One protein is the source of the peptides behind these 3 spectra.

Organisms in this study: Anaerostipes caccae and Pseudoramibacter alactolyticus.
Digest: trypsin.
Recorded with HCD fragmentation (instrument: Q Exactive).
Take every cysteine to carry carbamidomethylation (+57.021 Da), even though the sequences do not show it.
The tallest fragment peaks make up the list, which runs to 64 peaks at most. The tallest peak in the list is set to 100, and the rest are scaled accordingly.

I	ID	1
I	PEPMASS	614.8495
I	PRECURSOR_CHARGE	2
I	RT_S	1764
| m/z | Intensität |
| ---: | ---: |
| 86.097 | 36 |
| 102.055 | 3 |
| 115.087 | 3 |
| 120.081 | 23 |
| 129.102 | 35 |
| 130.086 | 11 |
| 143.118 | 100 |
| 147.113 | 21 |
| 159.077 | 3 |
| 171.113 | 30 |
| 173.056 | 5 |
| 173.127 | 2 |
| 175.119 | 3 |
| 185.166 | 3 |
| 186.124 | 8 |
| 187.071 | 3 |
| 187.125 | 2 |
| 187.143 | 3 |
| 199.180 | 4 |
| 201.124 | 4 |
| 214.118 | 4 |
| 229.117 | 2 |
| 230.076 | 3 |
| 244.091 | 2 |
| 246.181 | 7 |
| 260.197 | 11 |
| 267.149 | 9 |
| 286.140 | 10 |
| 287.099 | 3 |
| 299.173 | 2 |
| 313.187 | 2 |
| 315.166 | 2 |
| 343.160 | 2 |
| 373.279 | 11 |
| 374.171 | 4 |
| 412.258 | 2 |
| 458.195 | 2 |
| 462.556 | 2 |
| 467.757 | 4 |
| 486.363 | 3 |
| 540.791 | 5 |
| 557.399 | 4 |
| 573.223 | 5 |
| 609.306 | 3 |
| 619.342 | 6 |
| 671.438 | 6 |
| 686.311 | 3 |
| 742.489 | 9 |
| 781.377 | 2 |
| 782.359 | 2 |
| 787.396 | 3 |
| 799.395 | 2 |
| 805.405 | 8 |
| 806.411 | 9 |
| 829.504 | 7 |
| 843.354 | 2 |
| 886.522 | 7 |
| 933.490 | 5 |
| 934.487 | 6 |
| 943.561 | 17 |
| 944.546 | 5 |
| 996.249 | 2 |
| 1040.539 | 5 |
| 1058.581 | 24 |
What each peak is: {"143.12": "a2", "86.10": "imm L/I", "129.10": "y1-H2O", "171.11": "b2", "1058.58": "y11", "147.11": "y1", "943.56": "y10", "130.09": "y1-NH3", "260.20": "y2", "373.28": "y3", "286.14": "b3", "742.49": "y7", "886.52": "y9", "829.50": "y8", "671.44": "y6", "173.06": "int. DG", "557.40": "y5", "201.12": "int. ID-CO", "230.08": "int. DGG", "486.36": "y4", "159.08": "int. SA", "343.16": "b4", "315.17": "a4", "229.12": "int. ID"}
Assignment: GIDGGSANAILIK (0.99)

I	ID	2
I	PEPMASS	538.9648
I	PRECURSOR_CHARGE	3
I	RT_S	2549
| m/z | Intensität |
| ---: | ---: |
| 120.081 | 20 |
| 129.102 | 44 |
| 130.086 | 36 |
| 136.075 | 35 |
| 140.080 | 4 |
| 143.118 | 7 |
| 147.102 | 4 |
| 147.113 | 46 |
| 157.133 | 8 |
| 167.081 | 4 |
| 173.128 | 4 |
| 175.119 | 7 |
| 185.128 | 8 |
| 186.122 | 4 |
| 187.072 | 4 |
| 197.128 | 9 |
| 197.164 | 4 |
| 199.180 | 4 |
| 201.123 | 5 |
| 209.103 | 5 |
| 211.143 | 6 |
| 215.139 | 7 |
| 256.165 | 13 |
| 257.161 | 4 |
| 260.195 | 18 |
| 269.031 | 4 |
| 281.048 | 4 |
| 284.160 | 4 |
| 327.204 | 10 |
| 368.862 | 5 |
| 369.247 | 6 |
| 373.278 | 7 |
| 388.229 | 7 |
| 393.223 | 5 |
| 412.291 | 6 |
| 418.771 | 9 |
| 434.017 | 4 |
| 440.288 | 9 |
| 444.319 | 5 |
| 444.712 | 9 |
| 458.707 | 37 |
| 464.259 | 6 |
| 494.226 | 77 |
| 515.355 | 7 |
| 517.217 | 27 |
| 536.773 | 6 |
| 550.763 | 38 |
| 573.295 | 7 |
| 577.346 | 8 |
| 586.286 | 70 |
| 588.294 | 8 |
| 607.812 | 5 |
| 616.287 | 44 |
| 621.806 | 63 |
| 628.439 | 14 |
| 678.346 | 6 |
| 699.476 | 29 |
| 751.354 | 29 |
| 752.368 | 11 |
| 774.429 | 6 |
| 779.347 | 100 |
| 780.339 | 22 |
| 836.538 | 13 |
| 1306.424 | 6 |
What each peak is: {"779.35": "b6", "494.23": "b8++", "586.29": "b10++", "621.81": "b11++", "147.11": "y1", "129.10": "y1-H2O", "616.29": "b5", "550.76": "b9++", "458.71": "b7++", "130.09": "y1-NH3", "136.08": "imm Y", "699.48": "y7", "751.35": "a6", "517.22": "b4", "260.20": "y2", "628.44": "y6", "256.17": "int. ALA", "836.54": "y8", "327.20": "int. ALAA", "418.77": "y8++", "185.13": "int. AL", "588.29": "a5", "157.13": "int. AL-CO", "515.36": "y5", "373.28": "y3", "678.35": "b12++", "369.25": "int. LAAL", "444.32": "y4", "393.22": "int. HALA", "209.10": "int. HA"}
Assignment: RCAEVYHALAALLK (0.99)

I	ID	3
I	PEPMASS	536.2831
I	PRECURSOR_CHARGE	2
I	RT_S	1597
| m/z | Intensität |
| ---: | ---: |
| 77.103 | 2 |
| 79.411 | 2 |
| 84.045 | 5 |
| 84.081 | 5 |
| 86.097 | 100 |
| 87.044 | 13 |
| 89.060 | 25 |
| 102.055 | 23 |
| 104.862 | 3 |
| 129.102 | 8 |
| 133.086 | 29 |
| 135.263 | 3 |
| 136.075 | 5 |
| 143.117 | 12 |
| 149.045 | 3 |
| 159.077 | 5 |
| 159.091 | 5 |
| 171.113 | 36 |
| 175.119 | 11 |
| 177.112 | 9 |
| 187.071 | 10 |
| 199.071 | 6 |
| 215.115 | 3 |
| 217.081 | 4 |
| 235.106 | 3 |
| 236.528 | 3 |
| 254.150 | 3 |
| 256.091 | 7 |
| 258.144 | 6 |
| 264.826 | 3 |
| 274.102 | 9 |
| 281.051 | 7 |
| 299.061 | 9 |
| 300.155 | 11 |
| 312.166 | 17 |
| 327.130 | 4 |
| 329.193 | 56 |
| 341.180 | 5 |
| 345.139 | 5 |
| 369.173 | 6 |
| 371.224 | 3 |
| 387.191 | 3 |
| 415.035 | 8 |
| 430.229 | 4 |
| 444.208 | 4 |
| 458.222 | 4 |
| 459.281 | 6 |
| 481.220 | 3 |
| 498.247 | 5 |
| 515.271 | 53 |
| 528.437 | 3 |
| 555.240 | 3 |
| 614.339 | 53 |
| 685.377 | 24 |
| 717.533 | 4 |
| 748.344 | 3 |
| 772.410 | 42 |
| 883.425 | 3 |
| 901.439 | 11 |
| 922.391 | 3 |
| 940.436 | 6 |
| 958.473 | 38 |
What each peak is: {"86.10": "imm L/I", "329.19": "y3", "614.34": "y5", "515.27": "y4", "772.41": "y7", "958.47": "y9", "171.11": "b2", "685.38": "y6", "102.06": "imm E", "312.17": "y3-NH3", "143.12": "a2", "175.12": "y1", "300.16": "b3", "187.07": "int. GE", "274.10": "int. GES", "256.09": "int. GES-H2O", "369.17": "b4-H2O", "199.07": "int. ES-H2O", "258.14": "int. SAV", "84.05": "imm E-H2O", "159.09": "imm W", "498.25": "y4-NH3", "345.14": "int. GESA", "159.08": "int. SA", "430.23": "a5", "458.22": "b5", "217.08": "int. ES", "387.19": "b4", "215.12": "y2-NH3"}
Assignment: LGESAVWPGR (0.99)

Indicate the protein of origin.
Enolase (eno, E6MHG6, Pseudoramibacter alactolyticus).

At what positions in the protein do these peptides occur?
RCAEVYHALAALLK (187-200), GIDGGSANAILIK (335-347), LGESAVWPGR (421-430).

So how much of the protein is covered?
Covered residues: 37/432 (9%).